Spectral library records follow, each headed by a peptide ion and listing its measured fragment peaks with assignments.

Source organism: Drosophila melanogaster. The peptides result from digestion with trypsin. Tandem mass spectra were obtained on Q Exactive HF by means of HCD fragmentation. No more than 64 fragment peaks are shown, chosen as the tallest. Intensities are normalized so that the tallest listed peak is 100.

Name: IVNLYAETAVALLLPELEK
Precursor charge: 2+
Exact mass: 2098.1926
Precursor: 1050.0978
m/z         Intensität  Zuordnung
===================================
101.071     10.5
102.055     10.3        imm. E
104.053     13.5
120.081     12.6
129.102     29.6        y(1)-H2O
136.075     25.3        imm. Y
147.113     18.2        y(1)
159.091     9.7
169.097     14.8
183.149     10.1
185.165     20.4        a(2)
187.071     13.4
200.139     14.4
201.123     9.8
213.159     20.9        b(2)
214.118     12.2
215.139     10.0
217.081     8.3
221.129     13.4
227.102     15.4
228.134     11.6
229.117     8.4
243.133     29.4
260.106     15.3
260.196     8.8
268.165     10.6
300.154     24.4
326.171     9.0
327.202     63.6        b(3)
340.188     20.9        int LPE
348.191     9.0         int LYA
358.159     11.1
389.238     14.2        y(3)
391.197     14.4        int NLY
401.203     8.5         int ETAV
412.291     9.0         a(4)
423.258     12.7        b(4)-NH3
429.196     23.8
440.283     17.2        b(4)
469.227     13.8        int PELE
494.295     16.1
560.240     11.1
615.334     100.0       y(5)
689.301     9.1
728.416     30.4        y(6)
779.424     9.1
802.382     9.4
841.503     15.0        y(7)
954.597     11.7        y(8)
966.499     10.7
967.516     11.3
1025.624    15.9        y(9)
1124.688    13.6        y(10)
1166.605    9.0
1167.629    15.1
1195.741    11.7        y(11)
1295.655    10.1
1296.698    26.4
1297.668    15.1
1409.760    12.8
1410.724    9.1
1425.784    9.0
1496.863    13.8        y(14)
1497.827    10.7
END
Probability: 0.90

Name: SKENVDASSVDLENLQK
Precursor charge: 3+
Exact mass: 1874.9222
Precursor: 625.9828
m/z         Intensität  Zuordnung
===================================
101.071     25.7        imm. Q
102.055     23.2        imm. E
104.053     12.2
110.072     40.1
120.081     69.1
129.102     100.0       y(1)-H2O
130.086     31.7        y(1)-NH3
136.076     81.4
143.118     11.9
147.113     55.0        y(1)
159.077     11.6
159.113     65.1
169.133     16.3
171.113     12.7
172.071     16.0
173.129     18.0
175.119     39.2
183.113     11.2
185.165     13.9
187.072     10.9
187.108     21.2
197.128     17.6
199.181     18.0
200.139     15.4
201.124     35.1
207.113     19.3
215.139     12.7
216.134     12.7        b(2)
223.108     12.1
228.135     11.7
229.118     19.2
235.107     20.6
244.093     16.0
244.166     27.3
251.103     18.1
257.160     13.7        y(2)-H2O
258.144     22.2        y(2)-NH3
275.171     18.5        y(2)
303.178     11.5
357.177     11.4        int LEN
386.215     16.3
502.299     23.7        y(4)
528.273     11.6
558.292     13.0        b(5)
585.293     12.6
617.302     10.6
631.342     33.4        y(5)
661.367     12.9
673.312     17.1        b(6)
689.322     29.0
744.418     22.1        y(6)
774.451     10.8
786.882     18.8
787.381     24.3
836.386     12.8
843.423     15.2
845.393     10.6
859.454     58.3        y(7)
885.474     15.1
900.407     14.9        b(9)-H2O
918.418     11.9        b(9)
958.514     10.9        y(8)
1000.476    12.2
1055.533    10.8
END
Probability: 0.99

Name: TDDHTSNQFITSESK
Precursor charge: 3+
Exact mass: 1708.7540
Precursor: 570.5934
m/z         Intensität  Zuordnung
===================================
101.071     34.7        imm. Q
102.055     28.2        imm. E
110.072     60.5        imm. H
120.081     100.0       imm. F
126.055     30.1
129.102     85.4        y(1)-H2O
130.087     13.1        y(1)-NH3
136.076     13.4
147.113     32.2        y(1)
154.050     24.7
157.134     10.7
171.076     42.3
175.119     24.1
183.113     20.7
187.071     9.1
189.087     81.4        a(2)
200.104     12.1
200.140     9.1
203.066     10.3
211.107     12.3
216.135     9.5         y(2)-H2O
217.082     41.0        b(2)
226.119     9.9
226.155     31.1
228.135     14.9
230.076     14.6
232.141     9.4
234.145     44.1        y(2)
244.166     56.3
253.093     11.2
255.145     9.3
272.172     20.3
315.202     11.6
318.094     25.9
345.176     9.3         y(3)-H2O
369.177     9.0
377.145     8.8         b(7)-H2O²⁺
394.664     16.8
419.243     15.8
450.227     17.9
522.247     32.2
530.292     11.5
544.275     9.7
547.336     28.5
549.300     17.9
551.268     61.4        y(5)
585.313     10.6
586.194     8.8
587.768     8.8
662.363     11.9
664.353     39.6        y(6)
746.314     26.8
759.361     11.6
777.390     20.1
788.319     9.1
811.424     17.4        y(7)
854.441     15.7
899.351     27.9        b(8)
906.439     29.9
930.410     8.8
1043.491    16.9
1046.410    9.4         b(9)
1097.602    18.2
1098.588    13.4
END
Probability: 0.99

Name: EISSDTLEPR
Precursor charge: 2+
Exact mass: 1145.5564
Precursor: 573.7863
m/z         Intensität  Zuordnung
===================================
102.055     10.6        a(1)
120.081     3.3
129.066     21.9
129.102     9.1
130.086     2.5
136.076     2.8
140.082     2.0
141.066     2.0
147.076     9.5         int SS-CO
147.113     4.7
157.061     6.2         int SS-H2O
158.093     2.8         y(1)-NH3
170.118     6.2
175.071     7.3         int SS
175.119     12.8        y(1)
187.144     2.6
189.087     2.8         int DT-CO
197.128     36.8
199.071     2.6         int DT-H2O
201.124     4.2         int IS
215.139     100.0       a(2)
217.082     7.4         int DT
225.123     12.0        b(2)-H2O
230.128     2.9
231.113     4.3
243.134     10.5        b(2)
254.160     2.0         y(2)-H2O
255.145     19.0        y(2)-NH3
272.089     7.1         int SSD-H2O
272.172     84.1        y(2)
284.160     2.0
286.102     2.4         int SDT-H2O
290.098     3.5         int SSD
294.145     2.1
304.115     4.3         int SDT
312.155     12.9        b(3)-H2O
356.685     2.5         y(6)-H2O²⁺
363.167     2.1
363.178     2.0
366.177     3.5
373.136     3.6
381.176     3.8
383.203     2.8         y(3)-H2O
391.146     3.6         int SSDT
399.188     2.1         b(4)-H2O
401.214     12.9        y(3)
486.218     1.9
514.299     15.4        y(4)
526.251     2.4
565.744     2.2
597.247     3.8
615.262     4.6         b(6)-H2O
615.347     41.6        y(5)
617.347     2.1
657.287     2.7
712.362     4.0         y(6)-H2O
713.354     3.1
730.372     23.0        y(6)
799.389     2.9         y(7)-H2O
817.404     20.9        y(7)
873.356     3.0
886.428     6.0         y(8)-H2O
887.414     3.1         y(8)-NH3
904.437     75.5        y(8)
END
Probability: 0.99

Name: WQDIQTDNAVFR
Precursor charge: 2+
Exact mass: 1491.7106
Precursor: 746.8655
m/z         Intensität  Zuordnung
===================================
101.071     8.6         imm. Q
110.072     4.3
120.081     6.9         imm. F
129.102     12.3
130.065     14.5
132.081     11.6
136.076     9.3
142.065     3.4
147.113     4.2
158.093     3.1         y(1)-NH3
159.092     100.0       imm. W
169.134     3.3
170.060     73.5
175.119     18.5        y(1)
181.061     5.0
182.129     10.2
183.055     3.0
187.087     13.4
201.123     5.8
204.113     29.0
210.124     4.8
215.119     7.2
225.103     5.3
226.083     3.2
233.131     5.0
242.150     3.2         int IQ
244.093     7.0         int QD
253.096     3.1
270.123     3.7
287.150     4.5         a(2)
298.119     34.7        b(2)-NH3
303.177     7.1
305.162     4.2         y(2)-NH3
315.145     19.6        b(2)
322.187     13.6        y(2)
357.176     5.3         int QDI
396.118     13.7
402.162     3.4         int TDNA
413.145     24.5        b(3)-NH3
421.256     6.5         y(3)
430.172     25.5        b(3)
437.250     3.8
481.208     5.0
492.295     5.2         y(4)
498.236     3.2
513.193     3.9
515.262     4.4
606.336     38.9        y(5)
644.816     5.3         y(11)-H2O²⁺
721.361     14.6        y(6)
804.400     3.0         y(7)-H2O
822.410     39.9        y(7)
927.460     6.0
932.463     7.3         y(8)-H2O
933.448     13.8        y(8)-NH3
950.469     50.1        y(8)
1007.510    3.1
1063.554    28.2        y(9)
1161.559    5.9         y(10)-NH3
1178.581    67.9        y(10)
1285.636    3.5
1289.615    22.1        y(11)-NH3
1291.644    4.2
1306.646    6.3         y(11)
END
Probability: 0.99

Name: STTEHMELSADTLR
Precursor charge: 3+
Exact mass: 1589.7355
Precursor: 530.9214
m/z         Intensität  Zuordnung
===================================
101.071     9.9
102.055     10.9        imm. E
104.053     20.3        imm. M
110.072     36.7        imm. H
116.071     24.1
120.081     40.6
129.102     38.8
130.087     12.2
131.082     6.0
136.076     19.6
143.082     14.1
143.118     5.9
147.113     17.7
158.092     7.8         y(1)-NH3
159.076     7.5
159.092     6.1
159.113     9.0
161.092     16.6        a(2)
171.077     5.3         b(2)-H2O
172.071     5.2
173.092     6.1
173.129     27.2
175.119     40.7        y(1)
183.113     6.0
185.165     100.0
187.144     5.8
189.087     10.7        b(2)
199.181     8.4
201.124     17.2
213.160     49.6
215.139     8.5
247.075     5.9
249.123     13.0
260.196     5.4
269.106     5.0
277.117     4.8
288.203     8.2         y(2)
289.162     34.3
303.178     23.2
368.157     7.8         int TEH
389.251     19.8        y(3)
404.189     13.1
504.279     19.2        y(4)
519.215     8.5
553.273     6.1
575.316     16.1        y(5)
586.791     5.5         y(10)²⁺
646.376     5.7
650.255     17.0
655.810     8.6
662.347     28.4        y(6)
737.288     56.8
770.455     7.1
775.432     9.3         y(7)
787.369     19.9
815.461     5.7
816.315     7.6         b(7)
832.359     6.0
833.343     5.1
834.488     5.3
850.373     97.3
904.476     10.9        y(8)
963.456     6.2
1035.518    10.4        y(9)
END
Probability: 0.99